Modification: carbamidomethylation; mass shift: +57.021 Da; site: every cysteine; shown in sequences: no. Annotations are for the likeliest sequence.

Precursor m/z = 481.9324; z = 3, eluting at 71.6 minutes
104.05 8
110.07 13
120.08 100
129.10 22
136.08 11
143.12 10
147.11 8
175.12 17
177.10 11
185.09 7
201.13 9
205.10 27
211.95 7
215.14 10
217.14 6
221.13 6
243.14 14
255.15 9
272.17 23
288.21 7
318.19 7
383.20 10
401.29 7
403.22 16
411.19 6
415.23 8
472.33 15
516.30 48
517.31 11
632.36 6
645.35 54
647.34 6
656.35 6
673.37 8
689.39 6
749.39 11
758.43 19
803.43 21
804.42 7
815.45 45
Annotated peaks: y8 803.43, y1 175.12, y4 472.33, y2 288.21, y3 401.29, y6 689.39, y5 632.36, b4-H2O 411.19
Putative peptide: EEGIVLGGGCALLR 0.90
PTMs: only the fixed ones; Chemical formula: C61H106N18O20S; Monoisotopic mass: 1442.7551 Da; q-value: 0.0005; Cleavage: one end was not made by the enzyme; Order taken from the database: E1-L6

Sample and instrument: Sampled organism(s): Homo sapiens. Sample details: strain: HK-2; material: cells. The proteins underwent trypsin digestion. MS/MS on Q Exactive, fragmentation by HCD.